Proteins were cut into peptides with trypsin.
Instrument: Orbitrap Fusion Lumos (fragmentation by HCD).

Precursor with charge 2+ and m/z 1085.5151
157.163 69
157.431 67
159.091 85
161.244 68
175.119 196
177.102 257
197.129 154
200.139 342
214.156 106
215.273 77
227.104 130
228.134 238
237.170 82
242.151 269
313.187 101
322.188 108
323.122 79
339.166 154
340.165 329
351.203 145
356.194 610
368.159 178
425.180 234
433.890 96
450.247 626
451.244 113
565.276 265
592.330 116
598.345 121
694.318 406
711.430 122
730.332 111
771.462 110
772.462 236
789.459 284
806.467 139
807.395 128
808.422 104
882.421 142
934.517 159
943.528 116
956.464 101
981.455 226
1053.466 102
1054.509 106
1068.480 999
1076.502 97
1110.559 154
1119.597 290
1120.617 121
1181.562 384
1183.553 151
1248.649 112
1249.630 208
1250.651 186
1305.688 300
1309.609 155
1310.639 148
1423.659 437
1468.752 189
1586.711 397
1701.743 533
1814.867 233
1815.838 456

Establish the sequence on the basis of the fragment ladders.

Precursor record: m/z 1085.5151 | charge 2+ | neutral mass 2169.016 Da.

y ions in order from the C-terminus, measured from water plus a proton (19.018):
y1 175.119: +156.101 = R
y2 322.188: +147.069 = F
y? 450.247: +128.059 = a gap, perhaps Q, or A + G
y? 565.276: +115.029 = D
y? 694.318: +129.042 = E
y? 807.395: +113.077 = L/I
y? 981.455: +174.060 = possibly S + S
y? 1068.480: +87.025 = S
y? 1181.562: +113.082 = L/I
y? 1309.609: +128.047 = Q
y? 1423.659: +114.050 = N
y? 1586.711: +163.052 = Y
y? 1701.743: +115.032 = D
Step from the last y ion to MH+: 468.28 = a gap, left open

Start at 1.007 (a proton) and follow the b series from the N-terminus:
b2 228.134: +227.127 = a gap, perhaps A + R, or L/I + N, or Q + V
b3 356.194: +128.060 = Q

Given the precursor mass, the b ion at 356.194 and the y ion at 1701.743 break bonds that are 113.09 apart: L/I

So far the sequence reads <gap 227.127>QLDYNQLS<gap 174.060>LED<gap 128.059>FR, with masses in place of the unread parts. Mass does not tell L from I, so L stands for either.

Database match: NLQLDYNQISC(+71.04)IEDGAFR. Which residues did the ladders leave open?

- NL: calculated 227.127, observed 227.127
- C(+71.04): calculated 174.046, observed 174.060
- GA: calculated 128.059, observed 128.059
The whole peptide comes to 2169.016 Da, against 2169.016 measured.

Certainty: probable
Assigned peaks: 175.119 (y1), 200.139 (a2), 214.156 (int LQ-CO), 228.134 (b2), 242.151 (int LQ), 322.188 (y2), 339.166 (b3-NH3), 356.194 (b3), 450.247 (y4), 565.276 (y5), 694.318 (y6), 730.332 (b6-NH3), 807.395 (y7), 981.455 (y8), 1068.480 (y9), 1076.502 (precursor-H2O^2), 1181.562 (y10), 1309.609 (y11), 1423.659 (y12), 1586.711 (y13), 1701.743 (y14), 1814.867 (y15)